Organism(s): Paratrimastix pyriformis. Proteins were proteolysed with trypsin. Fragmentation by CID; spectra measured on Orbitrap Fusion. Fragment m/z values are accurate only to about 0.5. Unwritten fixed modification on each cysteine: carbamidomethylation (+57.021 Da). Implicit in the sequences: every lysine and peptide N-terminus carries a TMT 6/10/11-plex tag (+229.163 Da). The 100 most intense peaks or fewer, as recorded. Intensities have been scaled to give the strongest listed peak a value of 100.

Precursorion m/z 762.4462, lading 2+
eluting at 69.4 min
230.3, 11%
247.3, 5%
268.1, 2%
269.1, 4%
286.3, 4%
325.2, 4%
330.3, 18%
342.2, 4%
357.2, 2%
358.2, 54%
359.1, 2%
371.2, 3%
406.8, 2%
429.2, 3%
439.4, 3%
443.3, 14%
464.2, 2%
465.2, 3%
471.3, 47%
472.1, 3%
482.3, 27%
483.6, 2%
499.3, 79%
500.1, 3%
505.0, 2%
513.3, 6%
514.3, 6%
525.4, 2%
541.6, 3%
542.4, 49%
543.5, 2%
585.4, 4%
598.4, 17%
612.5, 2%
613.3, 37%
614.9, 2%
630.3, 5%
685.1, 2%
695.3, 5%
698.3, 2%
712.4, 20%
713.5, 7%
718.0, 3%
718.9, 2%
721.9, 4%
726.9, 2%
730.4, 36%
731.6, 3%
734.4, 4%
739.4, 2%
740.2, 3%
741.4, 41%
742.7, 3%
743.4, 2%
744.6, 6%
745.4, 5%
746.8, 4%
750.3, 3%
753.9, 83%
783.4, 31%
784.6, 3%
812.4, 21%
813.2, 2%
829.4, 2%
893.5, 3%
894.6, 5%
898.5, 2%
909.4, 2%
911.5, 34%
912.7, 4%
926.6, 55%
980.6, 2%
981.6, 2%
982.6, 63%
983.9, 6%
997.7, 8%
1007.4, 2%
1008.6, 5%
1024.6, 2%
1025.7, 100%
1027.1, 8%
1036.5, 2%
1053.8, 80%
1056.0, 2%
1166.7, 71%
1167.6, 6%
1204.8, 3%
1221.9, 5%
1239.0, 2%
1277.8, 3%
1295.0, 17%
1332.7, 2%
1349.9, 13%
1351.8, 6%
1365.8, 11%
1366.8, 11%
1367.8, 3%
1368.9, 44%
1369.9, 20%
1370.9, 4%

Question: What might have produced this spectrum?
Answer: QLAAQANVPVQR
Reliability: 0.99

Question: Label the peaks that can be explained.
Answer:
b8	1025.7
p-H2O++	753.9
y10	1053.8
y4	499.3
y11	1166.7
y9	982.6
b7	926.6
b1	358.2
b3	542.4
b2	471.3
b5	741.4
b4	613.3
y8	911.5
y7	783.4
y4-NH3	482.3
b6	812.4
y6	712.4
a1	330.3
y5	598.4
a2	443.3
b11	1349.9
a8	997.7
a3	514.3
y11 isotope	1167.6
b10	1221.9
y6-NH3	695.3
b8-NH3	1008.6
y8-NH3	894.6
a4	585.4
b10-NH3	1204.8
b2 isotope	472.1
b11-NH3	1332.7
b1 isotope	359.1
b7-NH3	909.4
b3 isotope	543.5